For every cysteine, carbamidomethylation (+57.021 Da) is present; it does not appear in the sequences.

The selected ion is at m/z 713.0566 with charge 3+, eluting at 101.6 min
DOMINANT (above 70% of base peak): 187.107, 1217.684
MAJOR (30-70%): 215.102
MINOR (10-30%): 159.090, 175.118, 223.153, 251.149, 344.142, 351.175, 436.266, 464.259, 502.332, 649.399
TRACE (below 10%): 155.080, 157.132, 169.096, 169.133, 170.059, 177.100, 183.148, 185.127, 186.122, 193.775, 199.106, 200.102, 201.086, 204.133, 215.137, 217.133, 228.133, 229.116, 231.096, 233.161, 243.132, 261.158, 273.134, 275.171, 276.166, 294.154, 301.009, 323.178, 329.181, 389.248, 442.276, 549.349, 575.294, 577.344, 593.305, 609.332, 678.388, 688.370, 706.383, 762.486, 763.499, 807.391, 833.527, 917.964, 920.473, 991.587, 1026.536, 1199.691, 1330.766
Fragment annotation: 175.118: y1; 276.166: y2; 389.248: y3; 502.332: y4; 649.399: y5; 762.486: y6; 833.527: y7; 991.587: y9; 1217.684: y11; 1330.766: y12; 215.102: b2; 344.142: b3; 807.391: b8; 920.473: b9; 186.122: y3-18^2+; 187.107: a2; 157.132: internal AI-28; 185.127: internal AI; 215.137: internal LT; 223.153: internal HI-28; 228.133: internal LGG; 229.116: internal VE; 233.161: internal IF-28; 243.132: internal EL; 251.149: internal HI; 261.158: internal IF; 294.154: internal GVH; 351.175: internal GGVH
ID: DVELGGVHIPEGTAIFLLTR [99%]
Calculated mass: 2136.1579 Da; Precursor mass error: -4.6 ppm; Matched intensity: 68%; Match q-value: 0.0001; From protein: Putative Cytochrome P450 (NITMOv2_0520, A0A0K2G7L5); Location: 376-395; Protein's organism: Nitrospira moscoviensis; Measured neutral mass: 2136.148 Da; Residues whose order the peaks leave open: D1-V2, L4-H8, P10-E11, G12-T13

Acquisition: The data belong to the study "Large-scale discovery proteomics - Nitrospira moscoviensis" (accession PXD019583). The sample was prepared from Nitrospira moscoviensis. Recorded for this sample: run type: fraction series; strain: M-1; genome: NZ_CP011801.1; material: cells; medium: NOB mineral salts medium with nitrite; setting: membrane bioreactor, steady state; extract: soluble protein fraction, high pH reversed-phase fractionated; fraction: high pH fraction 7. Proteins were digested with trypsin. MS used: Q Exactive.